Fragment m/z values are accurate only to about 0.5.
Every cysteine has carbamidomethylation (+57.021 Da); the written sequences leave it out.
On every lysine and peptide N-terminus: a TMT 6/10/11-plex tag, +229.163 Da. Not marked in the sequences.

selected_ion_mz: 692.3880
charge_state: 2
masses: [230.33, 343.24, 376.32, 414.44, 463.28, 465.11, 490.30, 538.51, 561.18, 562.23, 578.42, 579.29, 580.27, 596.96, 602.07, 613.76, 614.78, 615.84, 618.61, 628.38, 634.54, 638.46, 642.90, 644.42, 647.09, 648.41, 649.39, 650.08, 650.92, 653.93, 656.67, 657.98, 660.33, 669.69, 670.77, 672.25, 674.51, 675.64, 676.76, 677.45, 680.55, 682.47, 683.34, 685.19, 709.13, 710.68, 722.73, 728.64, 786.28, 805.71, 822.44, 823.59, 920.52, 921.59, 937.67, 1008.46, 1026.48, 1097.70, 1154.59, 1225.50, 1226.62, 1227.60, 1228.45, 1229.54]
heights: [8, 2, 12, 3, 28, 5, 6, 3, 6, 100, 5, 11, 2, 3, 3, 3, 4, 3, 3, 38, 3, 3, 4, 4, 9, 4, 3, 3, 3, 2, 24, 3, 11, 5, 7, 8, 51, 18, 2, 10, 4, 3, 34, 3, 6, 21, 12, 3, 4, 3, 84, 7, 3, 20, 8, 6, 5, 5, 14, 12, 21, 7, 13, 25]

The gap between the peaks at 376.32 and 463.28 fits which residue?
A gap of 86.96 fits serine (S), residue mass 87.03.

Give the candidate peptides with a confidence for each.
GCDFLVSK
Confidence in the match: 0.99

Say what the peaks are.
562.23 b3 or y3, 822.44 y5 or b5, 683.34 prec-H2O(2+), 463.28 y2, 921.59 b6, 376.32 y1, 937.67 y6, 1008.46 b7, 1097.70 y7, 920.52 y6-NH3